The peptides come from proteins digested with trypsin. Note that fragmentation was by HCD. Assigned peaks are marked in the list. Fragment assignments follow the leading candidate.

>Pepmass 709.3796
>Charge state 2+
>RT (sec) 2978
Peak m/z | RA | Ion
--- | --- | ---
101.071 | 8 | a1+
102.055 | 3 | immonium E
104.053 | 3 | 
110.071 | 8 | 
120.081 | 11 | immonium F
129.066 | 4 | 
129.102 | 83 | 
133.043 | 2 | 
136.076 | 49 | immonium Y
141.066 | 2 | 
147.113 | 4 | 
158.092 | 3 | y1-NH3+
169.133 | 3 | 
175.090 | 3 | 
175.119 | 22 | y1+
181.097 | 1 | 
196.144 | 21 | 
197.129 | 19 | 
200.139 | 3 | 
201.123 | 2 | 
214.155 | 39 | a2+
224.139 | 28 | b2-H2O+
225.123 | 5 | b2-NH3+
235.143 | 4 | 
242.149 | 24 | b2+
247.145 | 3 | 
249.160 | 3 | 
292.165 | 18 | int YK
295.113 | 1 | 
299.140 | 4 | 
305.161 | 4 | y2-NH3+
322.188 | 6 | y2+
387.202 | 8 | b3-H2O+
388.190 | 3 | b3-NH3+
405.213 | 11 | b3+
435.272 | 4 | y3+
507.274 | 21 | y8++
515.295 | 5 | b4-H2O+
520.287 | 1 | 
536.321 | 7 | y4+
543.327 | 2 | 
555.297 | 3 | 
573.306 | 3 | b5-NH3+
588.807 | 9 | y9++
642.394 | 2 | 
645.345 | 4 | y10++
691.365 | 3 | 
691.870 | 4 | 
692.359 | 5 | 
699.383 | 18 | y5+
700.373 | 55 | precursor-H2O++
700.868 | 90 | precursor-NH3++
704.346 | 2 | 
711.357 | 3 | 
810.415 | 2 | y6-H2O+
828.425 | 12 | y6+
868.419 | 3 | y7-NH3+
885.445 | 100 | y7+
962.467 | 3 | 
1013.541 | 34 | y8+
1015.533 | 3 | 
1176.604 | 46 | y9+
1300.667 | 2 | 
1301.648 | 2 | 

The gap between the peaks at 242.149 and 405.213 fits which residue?
The peaks are 163.064 apart, matching tyrosine (Y) with residue mass 163.063.

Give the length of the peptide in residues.
The peptide has 11 residues.

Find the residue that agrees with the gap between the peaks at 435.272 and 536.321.
The two peaks differ by 101.049; this matches threonine (T), residue mass 101.048.

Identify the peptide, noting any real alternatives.
QLYKGEYTIFR (prob. 0.99)

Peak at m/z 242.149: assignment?
The signal at m/z 242.149 is annotated b2+: the first 2 residues (QL), charge 1+.

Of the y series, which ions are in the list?
y1, y2, y3, y4, y5, y6, y7, y8, y9 and y10.